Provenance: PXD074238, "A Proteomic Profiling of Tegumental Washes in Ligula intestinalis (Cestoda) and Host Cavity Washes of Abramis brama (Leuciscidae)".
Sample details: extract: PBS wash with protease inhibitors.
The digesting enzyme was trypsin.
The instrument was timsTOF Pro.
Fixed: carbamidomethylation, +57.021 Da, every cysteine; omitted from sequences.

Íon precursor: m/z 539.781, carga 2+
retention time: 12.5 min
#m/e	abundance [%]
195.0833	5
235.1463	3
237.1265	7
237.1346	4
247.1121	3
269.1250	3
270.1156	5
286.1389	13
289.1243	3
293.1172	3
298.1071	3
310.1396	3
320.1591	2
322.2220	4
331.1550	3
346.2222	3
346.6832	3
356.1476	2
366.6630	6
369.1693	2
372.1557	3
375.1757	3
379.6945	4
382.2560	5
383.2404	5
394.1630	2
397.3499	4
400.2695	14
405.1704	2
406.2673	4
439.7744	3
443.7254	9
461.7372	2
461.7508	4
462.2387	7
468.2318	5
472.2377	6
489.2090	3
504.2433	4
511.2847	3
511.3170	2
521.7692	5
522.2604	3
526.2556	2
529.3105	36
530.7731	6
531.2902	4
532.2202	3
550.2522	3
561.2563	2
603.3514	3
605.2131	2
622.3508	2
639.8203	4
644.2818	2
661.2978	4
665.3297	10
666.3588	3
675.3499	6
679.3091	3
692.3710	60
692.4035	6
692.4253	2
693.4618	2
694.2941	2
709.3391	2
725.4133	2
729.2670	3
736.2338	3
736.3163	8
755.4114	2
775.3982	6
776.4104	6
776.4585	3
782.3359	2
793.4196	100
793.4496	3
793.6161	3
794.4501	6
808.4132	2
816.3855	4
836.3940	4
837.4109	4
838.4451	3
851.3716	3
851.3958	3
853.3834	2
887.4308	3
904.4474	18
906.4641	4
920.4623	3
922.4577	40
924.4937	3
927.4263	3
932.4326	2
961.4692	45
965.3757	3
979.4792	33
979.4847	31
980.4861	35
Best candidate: VGETYERPK
Reliability: 98%
Modified residues: none | Bond coverage: 7 of 8 | Measured neutral mass: 1077.547 Da | Stretches of unproven order: R7-P8
Annotated peaks: {"b_3": 286.1389, "y_5 2+": 346.6832, "y_3-H2O": 382.2560, "y_3-NH3": 383.2404, "ETY internal": 394.1630, "y_3": 400.2695, "y_7 2+": 461.7372, "y_4": 529.3105, "precursor-H2O 2+": 530.7731, "b_5": 550.2522, "y_5-NH3": 675.3499, "y_5": 692.3710, "y_6-H2O": 775.3982, "y_6": 793.4196, "y_7-H2O": 904.4474, "y_7": 922.4577, "b_8": 932.4326, "y_8-H2O": 961.4692, "y_8": 979.4847, "y_8 13C": 980.4861}